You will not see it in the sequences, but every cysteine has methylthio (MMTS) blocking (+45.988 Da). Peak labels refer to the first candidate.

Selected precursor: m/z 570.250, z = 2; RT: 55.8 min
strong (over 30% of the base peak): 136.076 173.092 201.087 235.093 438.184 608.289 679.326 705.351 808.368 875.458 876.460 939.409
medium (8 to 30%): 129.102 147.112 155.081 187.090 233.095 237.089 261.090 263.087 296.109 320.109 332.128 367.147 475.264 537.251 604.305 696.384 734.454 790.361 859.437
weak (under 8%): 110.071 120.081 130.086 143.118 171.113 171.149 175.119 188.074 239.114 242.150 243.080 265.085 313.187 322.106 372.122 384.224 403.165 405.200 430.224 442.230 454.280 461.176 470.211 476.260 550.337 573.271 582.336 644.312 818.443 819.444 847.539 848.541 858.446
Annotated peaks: y1 +K = 147.112; y2 +C = 296.109; y3 +A = 367.147; y4 +A = 438.184; y5 +V = 537.251; y6 +A = 608.289; y7 +A = 679.326; y8 +E = 808.368; y9 +M = 939.409; y9++ = 470.211; b2 +AE = 201.087; b3 +M = 332.128; y1-H2O = 129.102; y1-NH3 = 130.086; y8-H2O = 790.361; a2 = 173.092; AV-CO internal = 143.118; AV internal = 171.113; EM-CO internal = 233.095; AAV internal = 242.150; EM-H2O internal = 243.080; EM internal = 261.090; AAVA internal = 313.187; MEAA internal = 403.165
Suggested sequence: AEMEAAVAACK
Assignment confidence: 99%
Formula: C45H78N12O16S3
Intensity explained: 57%
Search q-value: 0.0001
Protein: Methylmalonate-semialdehyde/malonate-semialdehyde dehydrogenase [acylating], mitochondrial (Aldh6a1, Q02253)
Neutral mass: 1138.485 Da
Order not shown by the fragments: A1-E2
Likely co-fragmented peptide: CLGLTEAQTR, 2+, precursor 569.27. Ions: y1 = 175.119; b2 = 263.087; b3 = 320.109; y4 = 475.264; y5 = 604.305; y6 = 705.351; y8 = 875.458

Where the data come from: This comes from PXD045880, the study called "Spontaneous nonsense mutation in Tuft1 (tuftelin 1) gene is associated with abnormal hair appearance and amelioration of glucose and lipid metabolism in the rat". Sampled organism(s): Rattus norvegicus. Experimental condition: strain: BXH6 recombinant inbred; material: liver; genotype: Tuft1 nonsense mutant. Proteolysis was carried out with trypsin. The measurements used Orbitrap Exploris 480 as the mass spectrometer and HCD for fragmentation.